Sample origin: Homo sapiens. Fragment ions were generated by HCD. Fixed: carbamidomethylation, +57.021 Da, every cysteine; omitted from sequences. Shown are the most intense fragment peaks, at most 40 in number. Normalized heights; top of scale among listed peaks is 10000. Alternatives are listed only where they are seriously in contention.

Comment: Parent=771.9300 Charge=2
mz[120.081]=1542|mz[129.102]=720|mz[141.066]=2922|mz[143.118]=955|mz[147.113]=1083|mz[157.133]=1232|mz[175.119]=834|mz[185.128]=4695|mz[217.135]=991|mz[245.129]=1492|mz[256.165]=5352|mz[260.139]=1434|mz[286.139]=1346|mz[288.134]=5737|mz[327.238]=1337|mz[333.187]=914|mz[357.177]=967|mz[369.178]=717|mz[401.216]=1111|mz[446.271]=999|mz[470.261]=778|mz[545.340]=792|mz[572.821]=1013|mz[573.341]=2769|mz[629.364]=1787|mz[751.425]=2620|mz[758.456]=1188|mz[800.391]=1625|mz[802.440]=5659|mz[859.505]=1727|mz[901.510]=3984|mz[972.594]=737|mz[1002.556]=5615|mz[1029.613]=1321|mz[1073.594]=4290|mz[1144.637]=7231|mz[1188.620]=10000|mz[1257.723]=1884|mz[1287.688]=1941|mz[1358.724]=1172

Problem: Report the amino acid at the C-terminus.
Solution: That is arginine (R).

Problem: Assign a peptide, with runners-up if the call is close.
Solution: LAAVDATVN[Deamidated]KALAER
Match probability: 99%
Competing matches: none

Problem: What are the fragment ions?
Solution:
157.133 a2
175.119 y1
185.128 b2
256.165 b3
286.139 internal AVD
357.177 internal AAVD
470.261 b5
802.440 y7
901.510 y8
1002.556 y9
1073.594 y10
1188.620 y11
1287.688 y12
1358.724 y13

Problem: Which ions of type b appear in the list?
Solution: b2, b3 and b5.

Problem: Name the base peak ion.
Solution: Assignment for m/z 1188.620: y11, i.e. the last 11 residues (DATVNKALAER), charge 1+.

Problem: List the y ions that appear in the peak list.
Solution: y1, y7, y8, y9, y10, y11, y12 and y13.

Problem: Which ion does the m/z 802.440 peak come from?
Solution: Peak at m/z 802.440, assigned y7: the last 7 residues (NKALAER), charge 1+.